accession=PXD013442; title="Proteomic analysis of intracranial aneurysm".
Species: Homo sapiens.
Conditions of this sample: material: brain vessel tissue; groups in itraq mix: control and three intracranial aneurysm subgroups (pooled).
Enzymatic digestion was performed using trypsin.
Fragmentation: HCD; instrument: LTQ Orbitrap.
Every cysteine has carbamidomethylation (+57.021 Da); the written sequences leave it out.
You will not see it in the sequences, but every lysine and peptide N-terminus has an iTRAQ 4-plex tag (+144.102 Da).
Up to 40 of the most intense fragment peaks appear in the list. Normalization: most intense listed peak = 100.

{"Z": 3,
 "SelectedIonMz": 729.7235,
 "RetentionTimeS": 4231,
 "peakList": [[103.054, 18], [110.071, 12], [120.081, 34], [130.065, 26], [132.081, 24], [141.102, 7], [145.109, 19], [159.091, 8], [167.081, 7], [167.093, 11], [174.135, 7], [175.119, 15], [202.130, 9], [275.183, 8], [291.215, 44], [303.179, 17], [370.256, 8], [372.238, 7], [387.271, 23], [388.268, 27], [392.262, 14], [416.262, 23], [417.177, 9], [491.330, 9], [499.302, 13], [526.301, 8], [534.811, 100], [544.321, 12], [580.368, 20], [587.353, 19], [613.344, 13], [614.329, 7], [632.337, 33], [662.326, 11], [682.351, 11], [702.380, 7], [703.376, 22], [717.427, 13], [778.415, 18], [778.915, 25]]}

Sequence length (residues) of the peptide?
Residues: 19.

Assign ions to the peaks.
{"y_1 +R": 175.119, "y_3 +VL": 387.271, "y_5 +AE": 587.353, "y_6 +D": 702.380, "y_9²⁺ +PLR": 534.811, "y_14²⁺": 778.415, "b_1 +G": 202.130, "b_2 +T": 303.179, "b_3 +I": 416.262, "b_5 +TD": 632.337, "b_6 +A": 703.376, "y_9-NH3²⁺": 526.301, "b_4-H2O": 499.302, "b_5-H2O": 614.329, "a_1": 174.135, "a_2": 275.183, "a_3": 388.268, "internal PGFD": 417.177, "internal PLRDAE": 682.351, "F immonium": 120.081, "cleaved tag": 145.109, "y_14²⁺ 13C": 778.915}

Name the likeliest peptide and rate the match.
GTITDAPGFDPLRDAEVLR
Confidence: 99%

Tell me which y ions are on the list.
y1, y3, y5, y6, y9 and y14.

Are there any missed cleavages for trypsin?
No cut occurred after R13, so the count is 1.